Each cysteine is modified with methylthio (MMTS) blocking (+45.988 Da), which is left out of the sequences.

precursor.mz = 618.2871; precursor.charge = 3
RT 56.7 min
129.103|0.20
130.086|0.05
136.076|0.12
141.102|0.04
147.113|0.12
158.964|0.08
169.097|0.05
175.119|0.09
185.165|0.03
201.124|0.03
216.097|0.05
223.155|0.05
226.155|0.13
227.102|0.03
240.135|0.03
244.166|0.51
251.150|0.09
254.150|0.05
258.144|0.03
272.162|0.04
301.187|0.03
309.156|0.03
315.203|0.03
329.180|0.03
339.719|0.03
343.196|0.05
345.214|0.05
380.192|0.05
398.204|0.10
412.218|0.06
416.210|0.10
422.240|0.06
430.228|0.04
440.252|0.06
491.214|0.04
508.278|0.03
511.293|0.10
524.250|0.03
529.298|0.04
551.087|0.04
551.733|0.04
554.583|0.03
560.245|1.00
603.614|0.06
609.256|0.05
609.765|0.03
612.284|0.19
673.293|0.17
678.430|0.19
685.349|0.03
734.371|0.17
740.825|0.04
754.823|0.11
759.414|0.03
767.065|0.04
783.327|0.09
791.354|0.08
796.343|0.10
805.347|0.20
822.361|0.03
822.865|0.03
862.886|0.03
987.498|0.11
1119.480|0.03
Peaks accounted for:
147.113	y(1)
244.166	y(2)
345.214	y(3)
508.278	y(4)
734.371	y(6)
1119.480	b(8)
560.245	b(8) 2+
673.293	b(10) 2+
754.823	b(11) 2+
805.347	b(12) 2+
129.103	y(1)-H2O
130.086	y(1)-NH3
226.155	y(2)-H2O
551.733	b(8)-NH3 2+
796.343	b(12)-H2O 2+
612.284	p-H2O 3+
227.102	int. PE
491.214	int. PEYT
136.076	Imm-Y
Proposed peptide: RNREEEW(kyn)DPEYTPK (unlikely)

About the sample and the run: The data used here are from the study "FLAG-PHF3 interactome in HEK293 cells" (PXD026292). The analysed material came from Homo sapiens. Conditions of this sample: strain: HEK293T; material: cells (anti-FLAG immunoprecipitate); treatment: empty vector control; time: 48 h after transfection; extract: glycine eluate, trypsin digest. Protein cleavage by trypsin. Acquisition: HCD on Q Exactive.